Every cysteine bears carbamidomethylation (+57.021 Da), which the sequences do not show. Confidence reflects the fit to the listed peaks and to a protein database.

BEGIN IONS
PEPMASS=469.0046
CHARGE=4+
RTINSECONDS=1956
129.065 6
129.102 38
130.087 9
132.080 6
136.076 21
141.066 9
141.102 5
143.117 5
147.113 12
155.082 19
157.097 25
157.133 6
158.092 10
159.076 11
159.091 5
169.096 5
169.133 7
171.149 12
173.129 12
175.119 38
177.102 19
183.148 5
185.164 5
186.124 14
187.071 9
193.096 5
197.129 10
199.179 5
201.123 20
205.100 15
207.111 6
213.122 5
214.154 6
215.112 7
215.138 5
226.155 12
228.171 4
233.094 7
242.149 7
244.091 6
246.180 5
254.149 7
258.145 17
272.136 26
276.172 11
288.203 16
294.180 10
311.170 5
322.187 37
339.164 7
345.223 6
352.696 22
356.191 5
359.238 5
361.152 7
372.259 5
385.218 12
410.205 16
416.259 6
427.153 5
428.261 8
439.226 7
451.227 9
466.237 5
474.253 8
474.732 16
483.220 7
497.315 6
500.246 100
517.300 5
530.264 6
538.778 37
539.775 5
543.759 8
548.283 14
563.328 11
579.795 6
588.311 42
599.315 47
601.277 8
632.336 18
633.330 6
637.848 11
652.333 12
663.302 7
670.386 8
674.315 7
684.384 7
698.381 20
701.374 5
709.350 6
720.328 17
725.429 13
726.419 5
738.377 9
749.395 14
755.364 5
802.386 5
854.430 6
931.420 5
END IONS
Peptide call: RLN(+0.98)DVVVKEDRPEFR
Confidence: high
PTMs: deamidation on N3; Molecular formula: C81H133N25O26; Monoisotopic mass: 1871.9854 Da; Bond coverage: 12 of 14; From protein: Large ribosomal subunit protein uL30 (rpmD, A0ABY6IDS8); Protein positions: 30-44; Taxon: Streptomyces peucetius; Order not shown by the fragments: R1-N3
Identified fragments:
175.119	y1 +R
322.187	y2 +F
451.227	y3 +E
548.283	y4 +P
352.696	y5(2+) +R
410.205	y6(2+) +D
474.732	y7(2+) +E
538.778	y8(2+) +K
588.311	y9(2+) +V
637.848	y10(2+) +V
385.218	b3 +RLN(+0.98)
500.246	b4 +D
599.315	b5 +V
698.381	b6 +V
158.092	y1-17
802.386	y6-17
931.420	y7-17
579.795	y9-17(2+)
483.220	b4-17
670.386	a6

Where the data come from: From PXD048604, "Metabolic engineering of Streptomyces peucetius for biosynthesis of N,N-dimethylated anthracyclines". The material is from Streptomyces peucetius subsp. caesius. The industrial Streptomyces peucetius strain G001 was engineered with aclarubicin and rhodomycin pathway genes and a dnrS deletion to produce N,N-dimethylated anthracyclines. Label-free quantitative proteomics of the engineered strain MAG304, grown in E1 medium and harvested after 2, 3 or 4 days, was used to check whether the P450 DoxA is abundant enough. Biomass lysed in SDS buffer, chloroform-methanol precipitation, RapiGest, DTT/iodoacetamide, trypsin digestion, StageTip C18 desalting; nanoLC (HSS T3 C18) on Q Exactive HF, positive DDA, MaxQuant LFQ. Protease: trypsin. Tandem mass spectra were obtained on Q Exactive HF by means of HCD fragmentation.